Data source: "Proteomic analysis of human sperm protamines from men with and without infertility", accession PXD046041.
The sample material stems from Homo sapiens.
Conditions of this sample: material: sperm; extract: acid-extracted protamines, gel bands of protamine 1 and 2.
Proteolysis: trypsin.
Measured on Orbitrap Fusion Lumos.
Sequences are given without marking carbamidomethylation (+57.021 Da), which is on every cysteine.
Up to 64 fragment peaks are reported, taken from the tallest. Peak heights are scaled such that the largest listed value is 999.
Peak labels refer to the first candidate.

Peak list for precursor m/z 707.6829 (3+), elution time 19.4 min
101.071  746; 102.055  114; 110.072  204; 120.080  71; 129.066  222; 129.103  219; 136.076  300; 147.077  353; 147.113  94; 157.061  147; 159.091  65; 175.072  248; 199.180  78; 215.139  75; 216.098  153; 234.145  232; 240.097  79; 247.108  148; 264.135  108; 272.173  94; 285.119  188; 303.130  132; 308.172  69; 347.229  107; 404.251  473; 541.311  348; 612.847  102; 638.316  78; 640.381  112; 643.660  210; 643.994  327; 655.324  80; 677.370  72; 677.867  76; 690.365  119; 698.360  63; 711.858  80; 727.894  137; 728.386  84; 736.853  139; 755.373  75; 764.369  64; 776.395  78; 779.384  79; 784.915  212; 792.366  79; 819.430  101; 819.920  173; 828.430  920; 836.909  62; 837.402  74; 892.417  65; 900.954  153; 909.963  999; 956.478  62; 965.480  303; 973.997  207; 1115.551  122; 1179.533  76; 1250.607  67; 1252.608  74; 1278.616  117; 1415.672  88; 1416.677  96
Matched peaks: 147.113 is y1 +K, 234.145 is y2 +S, 347.229 is y3 +L, 404.251 is y4 +G, 541.311 is y5 +H, 640.381 is y6 +V, 612.847 is y10^2, 677.370 is y11^2 +E, 727.894 is y12^2 +T, 784.915 is y13^2 +N, 828.430 is y14^2 +S, 909.963 is y15^2 +Y, 973.997 is y16^2 +Q, 175.072 is b2 +SS, 303.130 is b3 +Q, 129.103 is y1-H2O, 776.395 is y13-NH3^2, 819.430 is y14-H2O^2, 819.920 is y14-NH3^2, 900.954 is y15-H2O^2, 965.480 is y16-NH3^2, 157.061 is b2-H2O, 285.119 is b3-H2O, 147.077 is a2, 216.098 is int(SQ), 308.172 is int(HGL), 101.071 is Q immonium, 102.055 is E immonium, 110.072 is H immonium, 136.076 is Y immonium, 159.091 is W immonium, 677.867 is y11^2 isotope
ID: SSQYSNTEERLWVHGLSK
Assignment confidence: very high
Modifications: none; Theoretical neutral mass: 2120.0287 Da; Precursor mass error: -0.9 ppm; Bonds covered: 13 of 17; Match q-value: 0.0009; From protein: Semenogelin-1 (SEMG1, P04279); Taxon: Homo sapiens; Measured neutral mass: 2120.027 Da; Termini: one end was not made by the enzyme; Order not shown by the fragments: E9-W12